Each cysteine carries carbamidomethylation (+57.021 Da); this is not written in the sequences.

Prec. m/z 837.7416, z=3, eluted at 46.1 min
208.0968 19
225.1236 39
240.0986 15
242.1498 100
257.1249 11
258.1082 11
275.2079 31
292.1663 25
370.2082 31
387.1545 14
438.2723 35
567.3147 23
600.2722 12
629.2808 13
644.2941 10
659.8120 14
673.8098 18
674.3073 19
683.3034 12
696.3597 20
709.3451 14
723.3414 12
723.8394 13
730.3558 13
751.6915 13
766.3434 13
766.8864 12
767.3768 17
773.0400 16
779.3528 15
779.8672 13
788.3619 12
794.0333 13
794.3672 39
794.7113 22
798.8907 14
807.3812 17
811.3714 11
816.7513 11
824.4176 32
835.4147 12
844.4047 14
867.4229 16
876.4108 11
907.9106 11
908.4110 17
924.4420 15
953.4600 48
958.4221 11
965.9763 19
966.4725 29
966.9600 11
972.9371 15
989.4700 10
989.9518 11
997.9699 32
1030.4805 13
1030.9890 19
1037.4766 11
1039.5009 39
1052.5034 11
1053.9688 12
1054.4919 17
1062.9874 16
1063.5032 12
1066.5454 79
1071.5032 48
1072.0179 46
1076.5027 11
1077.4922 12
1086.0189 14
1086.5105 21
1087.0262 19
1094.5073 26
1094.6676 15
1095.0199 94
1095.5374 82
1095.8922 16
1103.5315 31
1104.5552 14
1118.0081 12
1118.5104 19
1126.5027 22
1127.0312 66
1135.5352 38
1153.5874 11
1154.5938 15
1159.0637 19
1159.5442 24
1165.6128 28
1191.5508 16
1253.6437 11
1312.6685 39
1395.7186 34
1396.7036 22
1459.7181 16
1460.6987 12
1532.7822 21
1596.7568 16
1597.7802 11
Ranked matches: {"LQQFFNHHM[Oxidation]FVLEQEEYKK": "secure"}
Calculated monoisotopic mass: 2510.2053 Da
Mass error: -0.9 ppm
Explained intensity: 51%
Backbone bonds with an ion: 16 of 18
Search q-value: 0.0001
Precursor neutral mass: 2510.203 Da
Fragment ions: b2-NH3 (225.1236), EQ-H2O internal (240.0986), b2 (242.1498), QQ internal (257.1249), EQ internal (258.1082), y2 (275.2079), YK internal (292.1663), b3 (370.2082), y3 (438.2723), y4 (567.3147), b9(2+) (600.2722), b10(2+) (673.8098), b10(2+) iso1 (674.3073), y5 (696.3597), b11(2+) (723.3414), b11(2+) iso1 (723.8394), y11(2+) (730.3558), y12-CH4SO(2+) (766.8864), y12(2+) (798.8907), y6-NH3 (807.3812), y6 (824.4176), b13-H2O(2+) (835.4147), b13(2+) (844.4047), y13(2+) (867.4229), y14(2+) (924.4420), y7 (953.4600), y15-CH4SO(2+) (965.9763), y15-CH4SO(2+) iso1 (966.4725), y15-NH3(2+) (989.4700), y15(2+) (997.9699), b16(2+) (1037.4766), b8 (1052.5034), y16-NH3(2+) (1062.9874), y8 (1066.5454), y16(2+) (1071.5032), y17-NH3(2+) (1127.0312), y17(2+) (1135.5352), y9 (1165.6128), y10 (1312.6685), y11-CH4SO (1395.7186), y11 (1459.7181), y12-CH4SO (1532.7822), y12 (1596.7568)

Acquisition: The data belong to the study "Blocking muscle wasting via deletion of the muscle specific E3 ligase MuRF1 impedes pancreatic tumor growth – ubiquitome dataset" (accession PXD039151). Source organism: Mus musculus. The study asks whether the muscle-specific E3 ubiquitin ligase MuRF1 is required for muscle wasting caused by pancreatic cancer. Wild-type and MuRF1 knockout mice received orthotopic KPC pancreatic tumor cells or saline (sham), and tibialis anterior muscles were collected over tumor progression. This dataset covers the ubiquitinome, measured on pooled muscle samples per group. Sample details: material: tibialis anterior muscle (pooled); extract: diGly (K-ε-GG) ubiquitin remnant peptide enrichment. Protein cleavage by trypsin. Instrument and fragmentation method: Orbitrap Fusion Lumos, HCD.